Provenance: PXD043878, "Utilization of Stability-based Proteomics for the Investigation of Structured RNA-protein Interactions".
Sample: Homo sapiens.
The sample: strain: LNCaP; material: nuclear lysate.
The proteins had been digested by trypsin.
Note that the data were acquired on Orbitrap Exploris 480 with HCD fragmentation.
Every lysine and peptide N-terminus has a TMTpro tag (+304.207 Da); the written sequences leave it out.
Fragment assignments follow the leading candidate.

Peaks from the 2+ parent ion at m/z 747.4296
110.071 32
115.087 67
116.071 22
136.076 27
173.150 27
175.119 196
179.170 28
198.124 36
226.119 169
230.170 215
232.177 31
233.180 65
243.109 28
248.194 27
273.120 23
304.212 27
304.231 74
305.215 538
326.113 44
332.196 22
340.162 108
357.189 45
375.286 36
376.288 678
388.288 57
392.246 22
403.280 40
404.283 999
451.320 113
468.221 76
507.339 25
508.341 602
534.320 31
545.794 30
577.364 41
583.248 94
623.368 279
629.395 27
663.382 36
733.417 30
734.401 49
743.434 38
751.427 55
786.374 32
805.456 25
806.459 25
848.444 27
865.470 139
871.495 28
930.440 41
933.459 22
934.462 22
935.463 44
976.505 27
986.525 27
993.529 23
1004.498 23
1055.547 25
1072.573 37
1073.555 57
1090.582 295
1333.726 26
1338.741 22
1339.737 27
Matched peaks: internal-PQ-CO = 198.124, internal-PQ = 226.119, internal-QN = 243.109, cleaved tag = 305.215, internal-PQN = 340.162, a1 = 376.288, b1 = 404.283, y1 = 451.320, internal-PQNQ = 468.221, y2 = 508.341, y7++ = 545.794, internal-PQNQN[Deamidated] = 583.248, y3 = 623.368, b3 = 629.395, y4-H2O = 733.417, y4-NH3 = 734.401, b4 = 743.434, y4 = 751.427, y5-NH3 = 848.444, y5 = 865.470, b5 = 871.495, y6-NH3 = 976.505, b6 = 986.525, y6 = 993.529, y7-NH3 = 1073.555, y7 = 1090.582
Rank 1: VPQNQN[Deamidated]GK
Match probability: 99%
Other contenders: none found
PTMs: deamidation on N6
Calculated monoisotopic mass: 1492.8495 Da
Mass error: -3.2 ppm
Intensity explained: 74%
Bonds covered: 7 of 7
Organism: Homo sapiens
Observed mass: 1492.845 Da
Order not fixed by the main ion series: none